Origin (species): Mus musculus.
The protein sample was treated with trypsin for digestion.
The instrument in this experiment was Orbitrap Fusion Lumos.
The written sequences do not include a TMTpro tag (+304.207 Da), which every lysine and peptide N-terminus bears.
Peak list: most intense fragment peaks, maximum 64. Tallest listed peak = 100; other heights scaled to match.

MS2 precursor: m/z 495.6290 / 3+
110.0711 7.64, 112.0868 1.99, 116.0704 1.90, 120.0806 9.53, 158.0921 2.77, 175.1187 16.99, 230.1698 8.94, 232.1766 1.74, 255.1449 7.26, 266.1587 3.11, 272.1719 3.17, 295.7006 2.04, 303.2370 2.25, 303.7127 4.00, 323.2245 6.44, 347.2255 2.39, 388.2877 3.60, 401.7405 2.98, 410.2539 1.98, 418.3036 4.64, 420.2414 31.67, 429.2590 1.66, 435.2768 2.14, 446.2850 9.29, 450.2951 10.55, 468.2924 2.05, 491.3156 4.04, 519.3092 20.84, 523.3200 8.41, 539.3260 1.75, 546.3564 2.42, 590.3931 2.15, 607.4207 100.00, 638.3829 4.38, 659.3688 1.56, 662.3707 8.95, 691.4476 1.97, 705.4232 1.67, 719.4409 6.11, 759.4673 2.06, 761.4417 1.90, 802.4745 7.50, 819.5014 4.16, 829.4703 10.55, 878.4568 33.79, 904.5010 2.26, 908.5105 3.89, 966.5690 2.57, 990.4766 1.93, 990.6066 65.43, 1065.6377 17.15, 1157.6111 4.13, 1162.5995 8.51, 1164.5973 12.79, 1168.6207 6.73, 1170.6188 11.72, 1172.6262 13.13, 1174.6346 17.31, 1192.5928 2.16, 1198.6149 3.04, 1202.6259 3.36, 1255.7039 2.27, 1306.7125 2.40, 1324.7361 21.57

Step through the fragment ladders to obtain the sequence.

The precursor at m/z 495.6290, charge 3+, has a neutral mass of 1483.865 Da.

y series, read from the C-terminus, beginning at water plus a proton (19.018):
y1 175.1187: +156.1009 = R
y2 607.4207: +432.3020 = K(+304.21)
y4 819.5014: +212.0807 = a gap that could be D + P
y5 966.5690: +147.0676 = F
y6 1065.6377: +99.0687 = V
Between the last y ion and the whole peptide (MH+): 419.23 = D with the terminal +304.21

For the b series, read from the N-terminus and start from a proton (1.007):
b1 420.2414: +419.2341 = D with the terminal +304.21
b2 519.3092: +99.0678 = V
b? 878.4568: +359.1476 = a gap of unknown composition
The whole peptide (MH+ - H2O) lies 588.41 above the last b ion, matching a gap that could be K(+304.21) + R

From these steps alone: DVF[gap 212.0807]KR.

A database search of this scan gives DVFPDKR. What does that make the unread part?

PD weighs 212.080, for the gap of 212.0807.
Peptide mass: 1483.864 Da (calculated).

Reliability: 0.99
Fragment ions:
607.4207 → y_2
878.4568 → b_5
420.2414 → b_1
519.3092 → b_2
1065.6377 → y_6
175.1187 → y_1
120.0806 → F immonium
802.4745 → y_4-NH3
638.3829 → a_3
819.5014 → y_4
491.3156 → a_2
401.7405 → y_4-NH3++
158.0921 → y_1-NH3
966.5690 → y_5
590.3931 → y_2-NH3
295.7006 → y_2-NH3++
112.0868 → R-NH3 immonium
410.2539 → y_4++
705.4232 → y_3-NH3